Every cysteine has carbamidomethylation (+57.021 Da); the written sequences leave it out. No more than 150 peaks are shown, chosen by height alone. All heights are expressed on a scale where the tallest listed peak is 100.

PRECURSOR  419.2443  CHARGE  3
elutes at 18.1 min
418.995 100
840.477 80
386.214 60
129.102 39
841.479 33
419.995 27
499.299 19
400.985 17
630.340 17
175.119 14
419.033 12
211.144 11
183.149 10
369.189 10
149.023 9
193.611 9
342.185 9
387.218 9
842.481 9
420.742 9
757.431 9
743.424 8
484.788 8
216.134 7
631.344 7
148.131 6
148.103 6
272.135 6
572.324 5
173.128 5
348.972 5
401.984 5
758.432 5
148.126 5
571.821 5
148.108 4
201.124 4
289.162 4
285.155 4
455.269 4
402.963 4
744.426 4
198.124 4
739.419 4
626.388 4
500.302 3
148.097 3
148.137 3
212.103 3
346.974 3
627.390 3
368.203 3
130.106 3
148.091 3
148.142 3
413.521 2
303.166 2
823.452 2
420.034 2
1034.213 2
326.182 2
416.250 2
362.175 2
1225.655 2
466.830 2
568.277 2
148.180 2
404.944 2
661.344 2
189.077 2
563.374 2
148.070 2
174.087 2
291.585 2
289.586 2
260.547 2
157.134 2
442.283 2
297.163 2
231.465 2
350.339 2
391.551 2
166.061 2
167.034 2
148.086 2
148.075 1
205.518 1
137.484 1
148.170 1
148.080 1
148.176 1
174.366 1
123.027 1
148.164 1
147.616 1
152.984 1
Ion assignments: a2+ at 173.128, y1+ at 175.119, internal PL-CO at 183.149, y3++ at 193.611, internal SK-H2O at 198.124, b2+ at 201.124, internal PL at 211.144, internal PN at 212.103, internal SK at 216.134, y2-NH3+ at 272.135, internal SSK-H2O at 285.155, y2+ at 289.162, internal SSK at 303.166, internal PLM at 342.185, y3-H2O+ at 368.203, y3-NH3+ at 369.189, y3+ at 386.214, y3+ isotope at 387.218, b4+ at 416.250, internal PLML at 455.269, y8++ at 484.788, y4+ at 499.299, y4+ isotope at 500.302, y10++ at 571.821, y10++ isotope at 572.324, b6+ at 626.388, b6+ isotope at 627.390, y5+ at 630.340, y5+ isotope at 631.344, b7-H2O+ at 739.419, y6+ at 743.424, y6+ isotope at 744.426, b7+ at 757.431, b7+ isotope at 758.432, y7-NH3+ at 823.452, y7+ at 840.477, y7+ isotope at 841.479, y7+ 2nd isotope at 842.481
Assignment: ISSKPLMLPNR (99%)
PTMs: none
Formula: C55H98N16O15S
Monoisotopic mass: 1254.7118 Da
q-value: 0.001
Organism: Escherichia coli
Stretches of unproven order: none

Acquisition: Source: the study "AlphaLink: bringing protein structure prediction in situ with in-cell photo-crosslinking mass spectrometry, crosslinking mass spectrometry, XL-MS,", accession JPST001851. Material from Escherichia coli was analysed. Experimental condition: run type: fraction series; strain: K12; material: cells; treatment: photo-leucine labelling and in-cell UV crosslinking; dose: 0.75 mM photo-leucine; time: 22 h growth; medium: M9 minimal medium with 0.2% glucose; extract: membrane fraction, crosslinked peptides enriched by SCX and SEC; fraction: SCX18_SEC6. Protease: trypsin. Spectra were acquired on Orbitrap Fusion Lumos.